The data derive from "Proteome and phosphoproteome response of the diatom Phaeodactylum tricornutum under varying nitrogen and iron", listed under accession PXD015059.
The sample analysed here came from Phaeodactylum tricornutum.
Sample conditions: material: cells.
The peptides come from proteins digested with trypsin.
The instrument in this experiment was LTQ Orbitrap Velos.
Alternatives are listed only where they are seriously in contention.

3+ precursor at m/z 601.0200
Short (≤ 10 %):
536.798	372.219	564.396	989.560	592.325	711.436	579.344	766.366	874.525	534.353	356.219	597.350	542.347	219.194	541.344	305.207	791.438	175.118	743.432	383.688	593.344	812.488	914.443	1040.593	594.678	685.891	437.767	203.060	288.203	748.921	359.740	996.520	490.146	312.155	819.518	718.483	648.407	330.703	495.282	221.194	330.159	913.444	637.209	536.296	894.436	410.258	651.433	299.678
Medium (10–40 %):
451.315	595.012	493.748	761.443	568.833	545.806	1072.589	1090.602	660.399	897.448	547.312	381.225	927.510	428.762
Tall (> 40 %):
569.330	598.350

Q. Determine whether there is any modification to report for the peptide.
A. Yes, this peptide has an iTRAQ 8-plex tag on the N-terminus, oxidation on M10 and an iTRAQ 8-plex tag on K11.

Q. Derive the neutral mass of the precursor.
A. First m/z − 1.00728, then × 3: 1800.038 Da.

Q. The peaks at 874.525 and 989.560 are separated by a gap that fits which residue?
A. The spacing of 115.035 matches aspartate (D), whose residue mass is 115.027.

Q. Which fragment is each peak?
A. 299.678: y2^2+; 356.219: y3^2+; 451.315: y1; 534.353: y2-CH4SO; 547.312: b3; 595.012: prec-H2O^3+; 598.350: y2; 660.399: b4; 711.436: y3; 743.432: b5-H2O; 761.443: b5; 812.488: y4; 874.525: b6; 927.510: y5; 989.560: b7; 1040.593: y6; 1072.589: b8-H2O; 1090.602: b8

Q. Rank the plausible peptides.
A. [+304.2054]-GANITLDTIM[+15.9949]K[+304.2054]
ID confidence: firm, 99%
Could also be: none

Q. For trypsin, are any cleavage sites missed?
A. It has none.